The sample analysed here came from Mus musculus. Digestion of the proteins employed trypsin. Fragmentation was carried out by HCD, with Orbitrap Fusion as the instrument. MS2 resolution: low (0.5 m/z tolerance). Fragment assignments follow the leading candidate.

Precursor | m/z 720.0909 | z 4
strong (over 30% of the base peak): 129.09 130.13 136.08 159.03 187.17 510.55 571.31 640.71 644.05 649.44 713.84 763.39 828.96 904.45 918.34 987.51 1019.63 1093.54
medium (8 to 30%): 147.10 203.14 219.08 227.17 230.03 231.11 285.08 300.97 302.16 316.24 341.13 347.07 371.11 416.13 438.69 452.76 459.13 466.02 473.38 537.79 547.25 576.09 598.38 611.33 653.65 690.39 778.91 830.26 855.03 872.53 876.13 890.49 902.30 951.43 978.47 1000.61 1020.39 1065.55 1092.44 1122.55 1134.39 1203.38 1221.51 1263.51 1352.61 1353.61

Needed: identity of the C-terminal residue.
Lysine, i.e. K.

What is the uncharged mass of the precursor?
2876.334 Da, the result of (m/z minus 1.00728) times 4.

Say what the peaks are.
{"y1+ +K": 147.10, "y4+ +LNV": 473.38, "y8+": 918.34, "y9+ +T": 1019.63, "y11++ +FM": 649.44, "y12++ +E": 713.84, "y14++ +MV": 828.96, "y15++ +S": 872.53, "y17++ +DD": 987.51, "b2+ +SV": 187.17, "b5+ +RLD": 571.31, "b7+ +FW": 904.45, "b7++": 452.76, "b9+ +DD": 1134.39, "b10+ +S": 1221.51, "b10++": 611.33, "b11+ +M": 1352.61, "y1-H2O+": 129.09, "y17-H2O++": 978.47, "a6+": 690.39, "b8++ or y9++": 510.55, "y10++ or y15-H2O+++": 576.09, "y13++ or y7-H2O+": 763.39, "Imm-W": 159.03, "b11+ M+1": 1353.61}

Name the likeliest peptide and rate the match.
SVRLDFWDDSMVEFMTHHGNLNVK (very strong)